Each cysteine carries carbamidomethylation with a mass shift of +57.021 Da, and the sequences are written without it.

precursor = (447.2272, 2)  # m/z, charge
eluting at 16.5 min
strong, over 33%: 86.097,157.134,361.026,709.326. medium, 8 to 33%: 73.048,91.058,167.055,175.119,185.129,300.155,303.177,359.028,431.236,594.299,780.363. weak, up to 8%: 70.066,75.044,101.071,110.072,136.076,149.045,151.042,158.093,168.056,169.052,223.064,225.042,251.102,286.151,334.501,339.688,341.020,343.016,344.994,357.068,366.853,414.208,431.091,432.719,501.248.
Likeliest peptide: LADYQGAR
Estimated probability: 99%
Molecular formula: C38H60N12O13; Calculated monoisotopic mass: 892.4403 Da; Precursor error: -0.5 ppm; Matched intensity: 65%; Backbone bonds with an ion: 6 of 7; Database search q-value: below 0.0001; Protein: Polyketide cyclase (FRAAL0496, Q0RTD0); Species: Frankia alni; Precursor neutral mass: 892.440 Da; Residues whose order the peaks leave open: G6-A7
Ion assignments: Imm-L/I = 86.097 | Imm-Q = 101.071 | Imm-Y = 136.076 | a2 = 157.134 | y1-NH3 = 158.093 | y1 = 175.119 | b2 = 185.129 | y3-NH3 = 286.151 | b3 = 300.155 | y3 = 303.177 | y4-NH3 = 414.208 | y4 = 431.236 | y5 = 594.299 | y6 = 709.326 | y7 = 780.363

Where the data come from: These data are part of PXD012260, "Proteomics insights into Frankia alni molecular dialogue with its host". Biological source: Frankia alni ACN14a. Recorded for this sample: strain: ACN14a. Enzymatic digestion was performed using trypsin. Source instrument: Q Exactive.